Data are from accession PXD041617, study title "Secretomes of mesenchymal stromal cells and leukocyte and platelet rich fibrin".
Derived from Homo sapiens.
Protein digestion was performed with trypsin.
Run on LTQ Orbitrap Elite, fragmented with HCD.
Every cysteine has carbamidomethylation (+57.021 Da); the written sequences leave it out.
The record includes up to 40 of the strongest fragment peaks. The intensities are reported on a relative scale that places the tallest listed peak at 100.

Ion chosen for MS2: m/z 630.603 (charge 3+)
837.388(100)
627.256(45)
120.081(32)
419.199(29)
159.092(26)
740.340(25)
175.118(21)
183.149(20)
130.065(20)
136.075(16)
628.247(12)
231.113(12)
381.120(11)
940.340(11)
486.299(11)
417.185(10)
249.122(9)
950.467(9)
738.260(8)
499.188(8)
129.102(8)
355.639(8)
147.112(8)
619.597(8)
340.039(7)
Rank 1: CGYNGWSDLPICYER
Confidence: 99%
PTMs: only the fixed ones
Bonds covered: 7 of 14
From protein: Complement factor H (CFH, P08603)
Location: 553-567
Matched peaks: Y immonium (136.075), W immonium (159.092), y1 (175.118), b3 (381.120), y6++ (419.199), y4 (627.256), b6 (738.260), y5 (740.340), y6 (837.388), b8 (940.340), y7 (950.467)